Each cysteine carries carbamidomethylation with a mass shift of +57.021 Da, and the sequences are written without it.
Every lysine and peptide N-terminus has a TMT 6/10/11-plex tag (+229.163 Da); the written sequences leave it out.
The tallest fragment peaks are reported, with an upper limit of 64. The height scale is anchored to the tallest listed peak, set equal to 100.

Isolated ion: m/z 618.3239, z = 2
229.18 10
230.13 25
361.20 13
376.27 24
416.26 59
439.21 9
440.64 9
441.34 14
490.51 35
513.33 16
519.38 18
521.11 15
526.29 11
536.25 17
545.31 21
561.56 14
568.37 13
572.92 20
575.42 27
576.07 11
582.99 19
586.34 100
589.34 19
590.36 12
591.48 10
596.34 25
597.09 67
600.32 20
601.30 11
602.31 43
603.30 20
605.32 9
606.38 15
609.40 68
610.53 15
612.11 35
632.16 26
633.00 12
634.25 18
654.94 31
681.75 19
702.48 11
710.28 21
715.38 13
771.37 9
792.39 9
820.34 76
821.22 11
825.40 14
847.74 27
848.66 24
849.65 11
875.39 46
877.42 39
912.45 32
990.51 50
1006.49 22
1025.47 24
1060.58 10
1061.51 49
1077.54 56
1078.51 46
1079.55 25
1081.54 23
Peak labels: 416.26 = y4 | 545.31 = y5 +E | 602.31 = y6 +G | 715.38 = y7 +L | 875.39 = y8 +C | 361.20 = b1 +M | 521.11 = b2 +C | 634.25 = b3 +L | 820.34 = b5 +GE | 877.42 = b6 +G | 990.51 = b7 +I | 1061.51 = b8 +A | 606.38 = a3 | 792.39 = a5 | 609.40 = p-H2O(2+) | 603.30 = y6 iso1 | 821.22 = b5 iso1
First choice: MCLGEGIAR
Chance of being right: 0.99
Formula: C48[13C]4H91N14[15N]O15S2 | Precursor mass error: -2.6 ppm | Cleavages seen: 8 of 8 | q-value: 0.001 | Neutral mass: 1234.633 Da | Residues whose order the peaks leave open: none

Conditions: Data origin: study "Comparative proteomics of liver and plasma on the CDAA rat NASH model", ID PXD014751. The sample is from Rattus norvegicus. Experimental condition: strain: Han Wistar (RjHan:WI); time: 12 weeks on diet; diet: CDAA and CSAA animals mixed in one TMT plex. The peptides result from digestion with trypsin. Acquired on Orbitrap Fusion Lumos with CID. MS2 resolution: low (0.5 m/z tolerance).